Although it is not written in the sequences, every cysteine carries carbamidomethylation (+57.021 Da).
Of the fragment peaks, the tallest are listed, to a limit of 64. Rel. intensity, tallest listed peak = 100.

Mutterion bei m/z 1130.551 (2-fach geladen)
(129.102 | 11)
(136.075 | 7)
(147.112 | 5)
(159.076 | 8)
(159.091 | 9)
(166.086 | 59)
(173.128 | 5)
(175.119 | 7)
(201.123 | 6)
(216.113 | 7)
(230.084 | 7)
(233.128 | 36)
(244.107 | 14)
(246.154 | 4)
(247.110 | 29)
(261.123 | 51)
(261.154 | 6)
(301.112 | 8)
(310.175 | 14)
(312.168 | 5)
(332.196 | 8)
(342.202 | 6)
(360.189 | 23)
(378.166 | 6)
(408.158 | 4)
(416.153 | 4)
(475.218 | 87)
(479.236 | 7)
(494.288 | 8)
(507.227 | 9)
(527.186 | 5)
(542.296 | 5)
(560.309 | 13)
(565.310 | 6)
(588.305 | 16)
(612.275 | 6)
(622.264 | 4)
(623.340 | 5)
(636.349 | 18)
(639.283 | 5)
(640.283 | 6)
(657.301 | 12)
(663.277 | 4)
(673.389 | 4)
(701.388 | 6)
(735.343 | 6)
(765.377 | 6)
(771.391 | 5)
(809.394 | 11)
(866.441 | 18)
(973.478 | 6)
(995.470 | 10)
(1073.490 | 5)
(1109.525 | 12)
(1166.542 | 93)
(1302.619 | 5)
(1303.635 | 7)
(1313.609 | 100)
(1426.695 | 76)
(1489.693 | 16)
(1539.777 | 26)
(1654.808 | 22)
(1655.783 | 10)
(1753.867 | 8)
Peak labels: {"y12": 1313.609, "y11": 1166.542, "internal PYVD": 475.218, "y13": 1426.695, "internal PY": 261.123, "internal PY-CO": 233.128, "b2": 247.110, "y14": 1539.777, "internal PYV": 360.189, "y15": 1654.808, "y6": 636.349, "y8": 866.441, "internal PYVDI": 588.305, "y12++": 657.301, "y10": 1109.525, "y9": 995.470, "b4": 507.227, "y16": 1753.867, "internal GNE": 301.112, "imm. Y": 136.075, "y1": 175.119, "internal DIL": 342.202, "internal PYVDIL": 701.388, "y7": 765.377, "y5": 565.310, "internal YVD": 378.166, "b5-CH4SO": 542.296, "internal M(ox)PY": 408.158, "y2": 246.154}
Interpretation: VM(ox)PYVDILFGNETEAATFAR
Conf.: 0.99
Elemental formula: C102H154N24O32S
Calculated mass: 2259.0882 Da
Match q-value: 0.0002
Neutral mass: 2259.087 Da
Order not fixed by the main ion series: V1-M2, P3-Y4, A16-F18

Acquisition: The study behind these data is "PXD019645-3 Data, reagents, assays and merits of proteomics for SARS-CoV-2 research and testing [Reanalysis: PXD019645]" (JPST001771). Recorded for this sample: material: cells. The peptides result from digestion with trypsin. These spectra were measured on Orbitrap Fusion Lumos.